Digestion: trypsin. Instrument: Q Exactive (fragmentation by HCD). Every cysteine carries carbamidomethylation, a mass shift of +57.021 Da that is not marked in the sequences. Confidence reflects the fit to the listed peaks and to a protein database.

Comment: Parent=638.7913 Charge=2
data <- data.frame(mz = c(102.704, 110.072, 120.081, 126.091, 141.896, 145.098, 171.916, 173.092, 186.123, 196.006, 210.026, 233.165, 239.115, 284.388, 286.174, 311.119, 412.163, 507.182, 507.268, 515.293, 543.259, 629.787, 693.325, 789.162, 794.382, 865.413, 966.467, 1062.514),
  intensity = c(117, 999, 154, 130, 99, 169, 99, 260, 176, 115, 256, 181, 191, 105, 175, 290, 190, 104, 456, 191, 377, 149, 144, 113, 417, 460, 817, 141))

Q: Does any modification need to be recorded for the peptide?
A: Reportable modification: yes; acetylation on the N-terminus.

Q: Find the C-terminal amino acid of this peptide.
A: Arginine (R).

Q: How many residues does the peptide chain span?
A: 11 residues.

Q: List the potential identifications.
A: (+42.01)-MHTATADGQFR
How sure: confident

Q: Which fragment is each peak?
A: 110.072 [imm H], 120.081 [imm F], 145.098 [internal-TA-CO], 173.092 [internal-TA], 239.115 [internal-HT], 311.119 [b2], 412.163 [b3], 507.268 [y4], 543.259 [y10-H2O 2+], 629.787 [parent-H2O 2+], 693.325 [y6], 794.382 [y7], 865.413 [y8], 966.467 [y9]

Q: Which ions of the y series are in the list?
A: y4, y6, y7, y8 and y9.

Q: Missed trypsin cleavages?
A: None were missed.

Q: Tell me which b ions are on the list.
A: b2 and b3.

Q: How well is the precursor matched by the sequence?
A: The error is +1.1 ppm, given a calculated m/z of 638.7906.